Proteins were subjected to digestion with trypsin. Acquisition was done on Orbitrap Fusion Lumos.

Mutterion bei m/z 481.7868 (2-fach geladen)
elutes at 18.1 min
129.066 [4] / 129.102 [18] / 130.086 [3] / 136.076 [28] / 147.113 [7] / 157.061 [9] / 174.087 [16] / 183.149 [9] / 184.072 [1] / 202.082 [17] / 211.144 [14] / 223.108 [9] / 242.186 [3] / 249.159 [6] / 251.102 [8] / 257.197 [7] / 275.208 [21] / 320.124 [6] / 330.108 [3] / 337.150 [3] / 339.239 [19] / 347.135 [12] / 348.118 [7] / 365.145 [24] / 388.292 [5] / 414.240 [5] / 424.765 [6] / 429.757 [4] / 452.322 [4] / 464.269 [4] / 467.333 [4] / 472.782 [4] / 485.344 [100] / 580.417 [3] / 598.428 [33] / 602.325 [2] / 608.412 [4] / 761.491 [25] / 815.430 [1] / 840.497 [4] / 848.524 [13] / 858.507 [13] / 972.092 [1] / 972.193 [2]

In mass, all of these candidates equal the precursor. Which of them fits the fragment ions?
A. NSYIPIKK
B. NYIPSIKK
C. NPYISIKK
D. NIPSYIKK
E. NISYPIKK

The answer is A, NSYIPIKK. Match counts for b and y ions: 10 for A, 5 for B, 5 for C, 5 for D and 6 for E.

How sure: 0.99
Labelled peaks: 147.113 -> y1 +K, 275.208 -> y2 +K, 388.292 -> y3 +I, 485.344 -> y4 +P, 598.428 -> y5 +I, 761.491 -> y6 +Y, 848.524 -> y7 +S, 424.765 -> y7²⁺, 202.082 -> b2 +NS, 365.145 -> b3 +Y, 129.102 -> y1-H2O, 130.086 -> y1-NH3, 257.197 -> y2-H2O, 467.333 -> y4-H2O, 184.072 -> b2-H2O, 347.135 -> b3-H2O, 348.118 -> b3-NH3, 174.087 -> a2, 337.150 -> a3, 472.782 -> precursor-H2O²⁺, 183.149 -> internal IP-CO, 211.144 -> internal IP, 223.108 -> internal SY-CO, 242.186 -> internal IK, 251.102 -> internal SY, 339.239 -> internal PIK, 452.322 -> internal IPIK, 136.076 -> imm(Y)